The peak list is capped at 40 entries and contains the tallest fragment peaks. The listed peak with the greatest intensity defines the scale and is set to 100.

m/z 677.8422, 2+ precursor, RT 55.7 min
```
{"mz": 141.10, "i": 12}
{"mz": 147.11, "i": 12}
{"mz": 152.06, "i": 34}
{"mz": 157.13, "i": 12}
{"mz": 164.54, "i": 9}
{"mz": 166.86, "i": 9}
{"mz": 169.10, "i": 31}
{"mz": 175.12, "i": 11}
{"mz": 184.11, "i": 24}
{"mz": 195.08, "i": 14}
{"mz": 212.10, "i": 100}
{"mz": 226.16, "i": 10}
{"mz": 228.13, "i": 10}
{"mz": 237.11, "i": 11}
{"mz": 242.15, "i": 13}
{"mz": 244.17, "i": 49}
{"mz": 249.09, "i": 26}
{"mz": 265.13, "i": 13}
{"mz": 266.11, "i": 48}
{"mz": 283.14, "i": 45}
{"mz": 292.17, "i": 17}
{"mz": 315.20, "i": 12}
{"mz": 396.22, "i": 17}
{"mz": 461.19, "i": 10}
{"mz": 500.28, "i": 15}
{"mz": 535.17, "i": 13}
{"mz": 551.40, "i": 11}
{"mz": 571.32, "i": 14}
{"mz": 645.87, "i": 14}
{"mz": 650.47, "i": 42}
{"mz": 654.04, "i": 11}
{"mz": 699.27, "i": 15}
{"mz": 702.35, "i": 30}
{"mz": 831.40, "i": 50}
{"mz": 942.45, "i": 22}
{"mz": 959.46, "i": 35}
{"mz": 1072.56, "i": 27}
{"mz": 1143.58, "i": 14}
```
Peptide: NPALQEMAANAPK
Posterior probability: 0.99
Other possibilities: none
Modifications: none; Calculated monoisotopic mass: 1353.6711 Da; Precursor mass error: -0.9 ppm; Explained intensity: 70%; Backbone bonds with an ion: 10 of 12; Protein match: Histidine--tRNA ligase (hisS, Q1LLJ2); Location: 219-231; Protein's organism: Cupriavidus metallidurans; Precursor neutral mass: 1353.670 Da; Order not fixed by the main ion series: N1-P2, A9-N10
Peak identities: 147.11 (y(1) +K); 244.17 (y(2) +P); 315.20 (y(3) +A); 500.28 (y(5) +AN); 571.32 (y(6) +A); 702.35 (y(7) +M); 831.40 (y(8) +E); 959.46 (y(9) +Q); 1072.56 (y(10) +L); 1143.58 (y(11) +A); 212.10 (b(2) +NP); 283.14 (b(3) +A); 396.22 (b(4) +L); 226.16 (y(2)-18); 942.45 (y(9)-17); 195.08 (b(2)-17); 265.13 (b(3)-18); 266.11 (b(3)-17); 184.11 (a(2)); 141.10 (int(PA-28)); 169.10 (int(PA)); 242.15 (int(LQ))

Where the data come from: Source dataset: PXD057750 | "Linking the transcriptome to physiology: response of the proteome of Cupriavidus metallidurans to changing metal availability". Species: Cupriavidus metallidurans CH34. The proteins were cleaved with trypsin. Acquisition details: instrument Orbitrap Exploris 480, fragmentation HCD.